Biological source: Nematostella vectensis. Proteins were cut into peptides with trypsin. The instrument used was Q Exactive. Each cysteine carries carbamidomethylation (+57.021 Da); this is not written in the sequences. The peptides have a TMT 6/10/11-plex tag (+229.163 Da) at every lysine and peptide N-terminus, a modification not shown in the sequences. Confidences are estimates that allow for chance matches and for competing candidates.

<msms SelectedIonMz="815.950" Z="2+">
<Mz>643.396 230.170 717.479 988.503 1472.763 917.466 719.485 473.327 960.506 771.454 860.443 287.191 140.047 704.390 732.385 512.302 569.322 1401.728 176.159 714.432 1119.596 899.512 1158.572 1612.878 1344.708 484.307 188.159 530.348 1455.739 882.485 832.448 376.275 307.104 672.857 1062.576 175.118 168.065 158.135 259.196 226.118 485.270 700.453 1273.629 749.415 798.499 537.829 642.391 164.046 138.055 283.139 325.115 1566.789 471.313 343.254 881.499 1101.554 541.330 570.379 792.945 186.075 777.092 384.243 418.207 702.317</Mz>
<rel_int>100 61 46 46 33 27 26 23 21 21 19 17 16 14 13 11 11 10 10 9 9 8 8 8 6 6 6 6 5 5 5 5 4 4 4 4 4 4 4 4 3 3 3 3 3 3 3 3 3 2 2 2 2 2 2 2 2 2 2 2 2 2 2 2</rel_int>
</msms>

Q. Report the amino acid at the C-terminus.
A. The residue is lysine (K).

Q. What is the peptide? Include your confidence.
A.
1) GPQGYQGAP[+15.9949]GPK | 90%

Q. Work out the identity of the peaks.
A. 226.118 = int PQ | 230.170 = tag ion | 259.196 = a1 | 283.139 = int PQG | 287.191 = b1 | 376.275 = y1 | 384.243 = b2 | 473.327 = y2 | 484.307 = a3 | 512.302 = b3 | 530.348 = y3 | 541.330 = a4 | 569.322 = b4 | 643.396 = y4 | 672.857 = y11^2 | 704.390 = a5 | 714.432 = y5 | 732.385 = b5 | 771.454 = y6 | 832.448 = a6 | 860.443 = b6 | 882.485 = y7-NH3 | 899.512 = y7 | 917.466 = b7 | 960.506 = a8 | 988.503 = b8 | 1062.576 = y8 | 1101.554 = b9 | 1119.596 = y9 | 1158.572 = b10 | 1344.708 = y11

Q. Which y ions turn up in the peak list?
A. y1, y2, y3, y4, y5, y6, y7, y8, y9 and y11.

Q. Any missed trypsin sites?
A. Count: 0.

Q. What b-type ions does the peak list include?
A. b1, b2, b3, b4, b5, b6, b7, b8, b9 and b10.